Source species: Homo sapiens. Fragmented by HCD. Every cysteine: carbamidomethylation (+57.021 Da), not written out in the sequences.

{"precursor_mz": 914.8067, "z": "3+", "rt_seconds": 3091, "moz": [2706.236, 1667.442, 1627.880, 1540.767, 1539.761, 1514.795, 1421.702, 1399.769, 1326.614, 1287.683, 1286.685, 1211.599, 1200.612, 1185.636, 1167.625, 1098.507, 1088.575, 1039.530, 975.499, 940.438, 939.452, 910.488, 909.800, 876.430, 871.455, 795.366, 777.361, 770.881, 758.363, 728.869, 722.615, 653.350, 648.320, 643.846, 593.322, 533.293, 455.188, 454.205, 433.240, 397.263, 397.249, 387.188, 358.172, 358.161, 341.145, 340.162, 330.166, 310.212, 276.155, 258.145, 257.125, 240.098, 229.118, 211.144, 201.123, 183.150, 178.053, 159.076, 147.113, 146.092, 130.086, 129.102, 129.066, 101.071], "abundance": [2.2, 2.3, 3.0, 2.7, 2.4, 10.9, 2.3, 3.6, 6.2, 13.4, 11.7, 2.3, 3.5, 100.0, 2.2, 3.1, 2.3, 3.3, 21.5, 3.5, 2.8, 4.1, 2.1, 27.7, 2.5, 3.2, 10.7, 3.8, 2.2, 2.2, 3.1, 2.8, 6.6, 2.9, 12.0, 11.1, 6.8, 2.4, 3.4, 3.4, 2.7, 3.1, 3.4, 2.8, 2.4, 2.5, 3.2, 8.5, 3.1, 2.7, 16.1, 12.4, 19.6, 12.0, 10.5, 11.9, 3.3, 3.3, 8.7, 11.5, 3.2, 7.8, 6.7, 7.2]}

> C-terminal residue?
The residue is lysine (K).

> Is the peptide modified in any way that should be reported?
The answer is no.

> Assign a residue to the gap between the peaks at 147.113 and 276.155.
gap=129.042; residue=glutamate (E); residue mass=129.043

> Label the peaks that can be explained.
1185.636 = y10, 876.430 = y7, 975.499 = y8, 229.118 = internal VE, 1287.683 = y11+i, 593.322 = y10^2, 211.144 = internal PI, 183.150 = internal PI-CO, 1286.685 = y11, 533.293 = y4, 1514.795 = y13, 777.361 = y6, 201.123 = internal VE-CO, 147.113 = y1, 310.212 = internal PIV, 129.102 = y1-H2O, 648.320 = y5, 1399.769 = y12, 159.076 = internal SA, 330.166 = internal DLT, 130.086 = y1-NH3, 276.155 = y2, 387.188 = y3-H2O, 1627.880 = y14, 643.846 = y11^2, 653.350 = internal PIVVED, 358.161 = internal VEE, 1540.767 = b14-NH3, 258.145 = y2-H2O, 1088.575 = y9, 1167.625 = y10-H2O

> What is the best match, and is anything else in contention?
DVEKVEEKSAIDLTPIVVEDKEEK
P(correct): 90%

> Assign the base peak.
The peak at m/z 1185.636 is y10: the last 10 residues (PIVVEDKEEK), charge 1+.

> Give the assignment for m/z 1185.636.
Ion: y10. m/z: 1185.636. Corresponds to the last 10 residues (PIVVEDKEEK), charge 1+.